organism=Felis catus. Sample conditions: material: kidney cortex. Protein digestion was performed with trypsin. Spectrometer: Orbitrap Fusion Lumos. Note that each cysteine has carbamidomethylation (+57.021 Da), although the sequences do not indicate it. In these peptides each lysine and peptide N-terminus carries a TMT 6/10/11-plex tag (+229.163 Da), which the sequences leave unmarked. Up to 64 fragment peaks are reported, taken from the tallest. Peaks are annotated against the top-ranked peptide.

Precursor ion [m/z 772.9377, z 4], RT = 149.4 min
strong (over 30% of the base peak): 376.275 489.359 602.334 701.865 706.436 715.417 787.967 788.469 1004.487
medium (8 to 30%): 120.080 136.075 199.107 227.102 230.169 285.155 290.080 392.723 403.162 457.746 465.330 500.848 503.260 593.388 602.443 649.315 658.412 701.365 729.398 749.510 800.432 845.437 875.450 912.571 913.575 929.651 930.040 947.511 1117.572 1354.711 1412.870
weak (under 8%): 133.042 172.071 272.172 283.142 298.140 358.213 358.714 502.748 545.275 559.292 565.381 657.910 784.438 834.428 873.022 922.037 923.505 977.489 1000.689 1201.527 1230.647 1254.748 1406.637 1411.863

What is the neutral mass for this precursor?
3087.722 Da = 4 × (m/z − 1.00728).

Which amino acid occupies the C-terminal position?
That is lysine (K).

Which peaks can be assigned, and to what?
* 376.28 = y1
* 929.65 = y4
* 465.33 = y4²⁺
* 1000.69 = y5
* 500.85 = y5²⁺
* 593.39 = y7²⁺
* 657.91 = y8²⁺
* 1411.86 = y9
* 706.44 = y9²⁺
* 787.97 = y10²⁺
* 873.02 = y12²⁺
* 930.04 = y13²⁺
* 503.26 = b3
* 602.33 = b4
* 715.42 = b5
* 875.45 = b6
* 1004.49 = b7
* 1117.57 = b8
* 1230.65 = b9
* 172.07 = internal NG
* 199.11 = internal PE-CO
* 227.10 = internal PE
* 285.16 = internal ING
* 290.08 = internal CE
* 403.16 = internal LCE
* 133.04 = immonium C(cam)
* 136.08 = immonium Y
* 230.17 = cleaved tag
* 658.41 = y8²⁺+i
* 788.47 = y10²⁺+i
* 1412.87 = y9+i

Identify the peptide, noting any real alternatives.
DGTVLCELINGLYPEGQAPVKK, 99%

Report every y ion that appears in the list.
y1, y4, y5, y7, y8, y9, y10, y12 and y13.